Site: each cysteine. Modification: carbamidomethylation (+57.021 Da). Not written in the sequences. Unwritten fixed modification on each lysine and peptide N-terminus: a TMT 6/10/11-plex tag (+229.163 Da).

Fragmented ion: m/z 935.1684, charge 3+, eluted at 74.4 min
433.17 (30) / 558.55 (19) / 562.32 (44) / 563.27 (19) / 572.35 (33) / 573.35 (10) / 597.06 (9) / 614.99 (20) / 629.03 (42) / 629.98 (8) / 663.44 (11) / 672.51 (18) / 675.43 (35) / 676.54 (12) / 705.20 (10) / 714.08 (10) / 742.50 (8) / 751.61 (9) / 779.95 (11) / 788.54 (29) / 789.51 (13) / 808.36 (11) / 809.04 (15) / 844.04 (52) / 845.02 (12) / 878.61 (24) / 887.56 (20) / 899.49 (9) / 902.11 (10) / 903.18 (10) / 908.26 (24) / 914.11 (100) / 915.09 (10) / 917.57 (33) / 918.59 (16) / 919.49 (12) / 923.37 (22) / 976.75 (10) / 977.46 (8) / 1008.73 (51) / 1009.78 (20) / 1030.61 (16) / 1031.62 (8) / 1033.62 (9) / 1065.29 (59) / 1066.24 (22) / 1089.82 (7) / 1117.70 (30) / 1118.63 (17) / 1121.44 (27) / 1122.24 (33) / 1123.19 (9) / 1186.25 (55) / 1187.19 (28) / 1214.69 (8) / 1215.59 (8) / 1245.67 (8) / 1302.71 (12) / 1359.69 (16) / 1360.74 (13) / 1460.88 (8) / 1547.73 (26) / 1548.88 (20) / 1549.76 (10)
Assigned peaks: y2 = 433.17 | y3 = 562.32 | y3 M+1 = 563.27 | b9^2+ = 572.35 | b10^2+ or y17^3+ = 629.03 | b11^2+ = 672.51 | y4 = 675.43 | y4 M+1 = 676.54 | b12-H2O^2+ = 714.08 | b13-H2O^2+ = 742.50 | b13^2+ = 751.61 | b14^2+ = 779.95 | y5 = 788.54 | y5 M+1 = 789.51 | b15^2+ = 808.36 | b16^2+ = 844.04 | b17-H2O^2+ = 878.61 | b17^2+ = 887.56 | y16^2+ or y6-H2O = 899.49 | y6 = 917.57 | y6 M+1 = 918.59 | b19^2+ = 1008.73 | y7 = 1030.61 | y7 M+1 = 1031.62 | b20^2+ = 1065.29 | y8 = 1117.70 | y8 M+1 = 1118.63 | b21^2+ = 1121.44 | b22^2+ = 1186.25 | b23^2+ = 1214.69 | y10 = 1245.67 | y11 = 1302.71 | y12 = 1359.69 | y12 M+1 = 1360.74 | y13 = 1460.88 | y14 = 1547.73 | y14 M+1 = 1548.88
Call: VGVASEM[+15.9949]SHISTGGGASLELLEGK
Conf.: 0.99
PTMs: oxidation on M7 | Molecular formula: C114[13C]8H205N29[15N]2O41S | Calculated monoisotopic mass: 2802.4839 Da | Mass error: -0.2 ppm | Matched intensity: 65% | Bond coverage: 15 of 23 | Precursor neutral mass: 2802.483 Da | Residues the ladder does not order: V1-H9

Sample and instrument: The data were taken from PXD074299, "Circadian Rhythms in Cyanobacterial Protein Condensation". Taxon: Synechococcus elongatus PCC 7942 = FACHB-805. Digested with trypsin. MS/MS on Orbitrap Fusion Lumos, fragmentation by CID. Expect fragment mass errors of up to 0.5 m/z.